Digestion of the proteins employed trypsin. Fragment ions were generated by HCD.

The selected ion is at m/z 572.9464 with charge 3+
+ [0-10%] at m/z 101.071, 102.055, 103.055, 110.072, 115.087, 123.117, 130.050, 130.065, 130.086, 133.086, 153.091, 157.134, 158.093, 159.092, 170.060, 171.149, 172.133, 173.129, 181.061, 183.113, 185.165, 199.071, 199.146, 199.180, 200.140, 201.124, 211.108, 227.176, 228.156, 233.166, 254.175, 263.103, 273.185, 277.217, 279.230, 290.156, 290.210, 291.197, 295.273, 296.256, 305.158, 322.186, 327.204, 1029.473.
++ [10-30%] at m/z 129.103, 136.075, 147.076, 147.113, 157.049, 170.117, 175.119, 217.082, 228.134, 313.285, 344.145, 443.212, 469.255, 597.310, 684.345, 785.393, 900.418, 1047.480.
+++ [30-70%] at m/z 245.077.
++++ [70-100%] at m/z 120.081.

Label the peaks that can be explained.
175.119: y1
322.186: y2
469.255: y3
597.310: y4
684.345: y5
785.393: y6
900.418: y7
1047.480: y8
245.077: b2
344.145: b3
443.212: b4
158.093: y1-NH3
305.158: y2-NH3
1029.473: y8-H2O
217.082: a2
171.149: int VV-CO
199.146: int VV
200.140: int VQ-CO
228.134: int VQ
263.103: int FD
327.204: int VVQ
101.071: Q immonium
102.055: E immonium
120.081: F immonium

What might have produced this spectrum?
DEVVQVFDTSQFFR [0.99]

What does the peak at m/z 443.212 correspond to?
m/z 443.212 is due to b4, that is, the first 4 residues (DEVV), charge 1+.